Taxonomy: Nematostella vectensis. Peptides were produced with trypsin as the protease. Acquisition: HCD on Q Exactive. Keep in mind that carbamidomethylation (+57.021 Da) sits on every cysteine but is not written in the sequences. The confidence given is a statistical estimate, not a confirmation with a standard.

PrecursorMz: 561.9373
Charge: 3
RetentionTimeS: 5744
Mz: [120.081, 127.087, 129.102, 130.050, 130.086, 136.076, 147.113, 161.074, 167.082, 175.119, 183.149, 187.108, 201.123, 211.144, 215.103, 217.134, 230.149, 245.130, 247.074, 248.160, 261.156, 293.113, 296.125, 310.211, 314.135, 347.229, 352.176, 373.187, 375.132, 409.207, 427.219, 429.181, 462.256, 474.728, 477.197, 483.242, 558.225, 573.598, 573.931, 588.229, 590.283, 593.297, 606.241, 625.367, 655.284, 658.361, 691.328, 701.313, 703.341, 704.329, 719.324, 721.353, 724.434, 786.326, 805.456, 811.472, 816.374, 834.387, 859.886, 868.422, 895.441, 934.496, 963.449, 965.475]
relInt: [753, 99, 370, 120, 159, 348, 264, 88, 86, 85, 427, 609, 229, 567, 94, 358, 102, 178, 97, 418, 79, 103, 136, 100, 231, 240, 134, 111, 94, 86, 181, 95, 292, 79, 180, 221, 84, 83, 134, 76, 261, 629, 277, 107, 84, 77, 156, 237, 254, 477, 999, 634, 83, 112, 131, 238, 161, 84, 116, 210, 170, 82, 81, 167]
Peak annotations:
- 120.081: Imm-F
- 129.102: y1-18
- 130.086: y1-17
- 136.076: Imm-Y
- 147.113: y1
- 183.149: a2
- 187.108: int. DV-28
- 201.123: int. VT
- 211.144: b2
- 215.103: int. DV
- 217.134: int. PF-28
- 230.149: y2-18
- 245.130: int. PF
- 247.074: int. MD
- 248.160: y2
- 293.113: int. EY
- 296.125: int. PSE-18
- 314.135: int. PSE
- 347.229: y3
- 352.176: y6-18^2
- 373.187: int. PFQ
- 375.132: int. QMD
- 409.207: b4-18
- 427.219: b4
- 462.256: y4
- 474.728: y8-17^2
- 477.197: int. PSEY
- 483.242: y8^2
- 590.283: b5
- 593.297: y5
- 606.241: int. PSEYE
- 691.328: a6
- 701.313: b6-18
- 703.341: y6-18
- 704.329: y6-17
- 719.324: b6
- 721.353: y6
- 816.374: b7
- 868.422: y7
- 963.449: b8
- 965.475: y8
First choice: LPSEYEPFQMDVTK
Estimated probability: 0.98
Also possible: n/a
Modifications: none
Elemental formula: C76H114N16O25S
Matched intensity: 83%
Backbone bonds with an ion: 11 of 13
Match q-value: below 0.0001
Organism: Nematostella vectensis
Precursor neutral mass: 1682.790 Da